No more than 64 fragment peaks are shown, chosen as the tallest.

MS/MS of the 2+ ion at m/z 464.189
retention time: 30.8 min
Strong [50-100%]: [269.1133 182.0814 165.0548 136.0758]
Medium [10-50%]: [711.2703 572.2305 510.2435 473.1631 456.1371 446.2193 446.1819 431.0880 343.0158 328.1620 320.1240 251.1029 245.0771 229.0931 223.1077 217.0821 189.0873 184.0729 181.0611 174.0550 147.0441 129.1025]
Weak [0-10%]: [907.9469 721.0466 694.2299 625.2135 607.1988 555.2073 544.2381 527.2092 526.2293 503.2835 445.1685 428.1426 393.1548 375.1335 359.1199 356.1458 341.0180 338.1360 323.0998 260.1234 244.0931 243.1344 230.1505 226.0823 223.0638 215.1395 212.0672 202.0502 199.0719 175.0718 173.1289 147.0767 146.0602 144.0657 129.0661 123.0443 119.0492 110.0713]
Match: DENNVSSY, 0.99
Modified residues: none; Calculated monoisotopic mass: 926.3618 Da; Explained intensity: 52%; Cleavages seen: 6 of 7; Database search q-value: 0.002; Order not fixed by the main ion series: D1-E2
Ion assignments:
182.08,y1
269.11,y2
356.15,y3
245.08,b2
359.12,b3
473.16,b4
572.23,b5
251.10,y2-H2O
338.14,y3-H2O
456.14,b4-NH3
555.21,b5-NH3
217.08,a2
445.17,a4
544.24,a5
147.08,internal SS-CO
175.07,internal SS
226.08,internal EN-H2O
229.09,internal NN
244.09,internal EN
328.16,internal NNV
136.08,Y immonium

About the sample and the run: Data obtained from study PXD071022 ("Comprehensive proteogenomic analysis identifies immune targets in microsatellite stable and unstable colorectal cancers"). The material is from Homo sapiens. Sample conditions: material: primary tumor tissue (large intestine); clinical group: colorectal adenocarcinoma; extract: HLA class I peptides (W6/32 immunoprecipitation). No protease was added before measurement. MS instrument: Orbitrap Ascend.